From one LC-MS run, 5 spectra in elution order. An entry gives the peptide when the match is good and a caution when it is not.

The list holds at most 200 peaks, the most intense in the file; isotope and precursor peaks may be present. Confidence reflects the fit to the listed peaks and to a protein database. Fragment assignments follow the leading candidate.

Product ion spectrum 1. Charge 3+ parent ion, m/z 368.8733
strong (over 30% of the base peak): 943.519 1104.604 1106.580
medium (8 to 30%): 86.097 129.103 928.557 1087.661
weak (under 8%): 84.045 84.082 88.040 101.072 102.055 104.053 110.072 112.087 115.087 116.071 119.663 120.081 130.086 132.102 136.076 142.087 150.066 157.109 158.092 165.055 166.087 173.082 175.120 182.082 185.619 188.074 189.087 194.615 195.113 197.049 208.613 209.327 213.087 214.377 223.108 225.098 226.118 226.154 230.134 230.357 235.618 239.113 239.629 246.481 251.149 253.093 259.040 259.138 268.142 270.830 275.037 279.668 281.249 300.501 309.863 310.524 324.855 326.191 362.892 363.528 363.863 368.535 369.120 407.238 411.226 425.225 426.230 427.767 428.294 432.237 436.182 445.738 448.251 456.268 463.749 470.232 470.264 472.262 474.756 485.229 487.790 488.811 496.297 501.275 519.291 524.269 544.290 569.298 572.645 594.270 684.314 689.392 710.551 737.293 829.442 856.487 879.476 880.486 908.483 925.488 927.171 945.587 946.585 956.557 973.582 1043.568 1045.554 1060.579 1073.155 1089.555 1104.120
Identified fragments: 112.087 = imm. R-NH3, 157.109 = b2^2, 158.092 = y1-NH3, 175.120 = y1, 208.613 = b3^2, 235.618 = b4-NH3^2, 259.138 = y2-NH3, 448.251 = y4, 470.232 = b4-NH3, 474.756 = y9^2, 501.275 = y5-H2O, 519.291 = y5, 569.298 = b5-NH3, 689.392 = y7, 829.442 = b8, 1104.604 = precursor
Best candidate: RRCAVAATTR
How sure: likely
Runners-up: none in contention

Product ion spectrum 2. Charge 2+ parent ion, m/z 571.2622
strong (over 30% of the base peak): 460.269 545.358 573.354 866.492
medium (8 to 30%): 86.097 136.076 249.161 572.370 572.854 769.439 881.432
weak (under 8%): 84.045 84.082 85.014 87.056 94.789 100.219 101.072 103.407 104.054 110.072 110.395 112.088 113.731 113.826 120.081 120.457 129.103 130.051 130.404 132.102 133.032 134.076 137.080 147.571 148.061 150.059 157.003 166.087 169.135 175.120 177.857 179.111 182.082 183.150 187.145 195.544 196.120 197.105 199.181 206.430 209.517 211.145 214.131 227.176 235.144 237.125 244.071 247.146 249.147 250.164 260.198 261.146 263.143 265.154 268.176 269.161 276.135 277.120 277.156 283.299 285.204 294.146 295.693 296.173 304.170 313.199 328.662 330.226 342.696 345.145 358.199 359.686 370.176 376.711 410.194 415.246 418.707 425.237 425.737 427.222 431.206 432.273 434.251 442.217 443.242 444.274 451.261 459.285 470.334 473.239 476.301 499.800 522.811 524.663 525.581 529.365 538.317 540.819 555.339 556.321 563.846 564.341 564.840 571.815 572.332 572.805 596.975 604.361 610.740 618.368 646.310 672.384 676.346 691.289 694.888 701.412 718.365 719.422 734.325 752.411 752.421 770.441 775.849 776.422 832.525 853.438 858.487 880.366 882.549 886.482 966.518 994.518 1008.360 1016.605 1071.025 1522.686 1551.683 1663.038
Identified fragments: none
Best candidate: none found

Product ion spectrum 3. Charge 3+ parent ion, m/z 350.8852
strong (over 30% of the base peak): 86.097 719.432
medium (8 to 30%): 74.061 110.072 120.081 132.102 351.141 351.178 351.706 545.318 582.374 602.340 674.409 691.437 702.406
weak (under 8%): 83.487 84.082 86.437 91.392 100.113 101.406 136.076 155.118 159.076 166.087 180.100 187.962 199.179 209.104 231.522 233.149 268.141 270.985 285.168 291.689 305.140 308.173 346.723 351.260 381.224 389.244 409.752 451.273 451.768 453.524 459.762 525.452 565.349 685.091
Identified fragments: 74.061 = imm. T, 86.097 = imm. L/I, 110.072 = imm. H, 132.102 = y1, 209.104 = internal AH, 233.149 = y2, 268.141 = b2-NH3, 285.168 = b2, 291.689 = b5^2, 308.173 = internal AHV, 381.224 = b3-NH3, 409.752 = b7^2, 451.273 = y4-H2O, 451.768 = b8-NH3^2, 565.349 = b5-NH3, 582.374 = b5, 691.437 = a6, 702.406 = b6-NH3, 719.432 = b6
Best candidate: QRLLAHVTL
How sure: probable
Runners-up: none in contention
Precursor error: -0.8 ppm
Intensity explained: 60%
Bonds covered: 5 of 8
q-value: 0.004
Species: Homo sapiens

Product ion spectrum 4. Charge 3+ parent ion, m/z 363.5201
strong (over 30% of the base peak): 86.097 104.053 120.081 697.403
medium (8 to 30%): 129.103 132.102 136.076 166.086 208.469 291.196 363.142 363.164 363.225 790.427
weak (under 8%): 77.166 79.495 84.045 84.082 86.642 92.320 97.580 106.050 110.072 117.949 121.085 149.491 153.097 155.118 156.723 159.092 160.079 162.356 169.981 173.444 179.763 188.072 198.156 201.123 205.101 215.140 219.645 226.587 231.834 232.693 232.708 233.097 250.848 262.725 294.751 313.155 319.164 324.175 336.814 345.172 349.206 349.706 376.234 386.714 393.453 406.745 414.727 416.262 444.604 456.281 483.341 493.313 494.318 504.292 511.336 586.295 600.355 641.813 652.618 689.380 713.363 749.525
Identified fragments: none
Best candidate: unassigned

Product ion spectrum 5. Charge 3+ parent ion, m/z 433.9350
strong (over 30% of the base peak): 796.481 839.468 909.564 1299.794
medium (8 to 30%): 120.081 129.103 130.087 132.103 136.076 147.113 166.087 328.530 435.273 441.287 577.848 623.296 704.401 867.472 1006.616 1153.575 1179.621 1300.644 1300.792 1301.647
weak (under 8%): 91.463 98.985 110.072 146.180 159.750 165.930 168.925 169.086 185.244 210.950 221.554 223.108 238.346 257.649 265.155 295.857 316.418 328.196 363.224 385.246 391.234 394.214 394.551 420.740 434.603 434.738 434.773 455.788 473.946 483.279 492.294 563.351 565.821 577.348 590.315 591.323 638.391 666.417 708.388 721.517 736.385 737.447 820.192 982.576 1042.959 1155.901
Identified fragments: 120.081 = imm. F, 129.103 = y1-H2O, 130.087 = y1-NH3, 147.113 = y1, 363.224 = b6^2, 391.234 = y3, 577.348 = b10^2, 796.481 = b7, 909.564 = b8, 1006.616 = b9, 1299.794 = precursor, 1300.792 = precursor 13C
Best candidate: RRAEVLALPFK
How sure: probable
Runners-up: none in contention
Precursor error: +0.7 ppm
Intensity explained: 44%
Bonds covered: 5 of 10
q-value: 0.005
Species: Homo sapiens

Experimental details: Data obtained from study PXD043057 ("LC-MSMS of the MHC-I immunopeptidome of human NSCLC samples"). Sample: Homo sapiens. The sample: material: lung tumor tissue; clinical group: non-small cell lung carcinoma; extract: MHC class I immunoprecipitation (W6/32), eluted peptides. Keep in mind that nobody digested this sample with a protease before measuring it. Acquisition was done on orbitrap.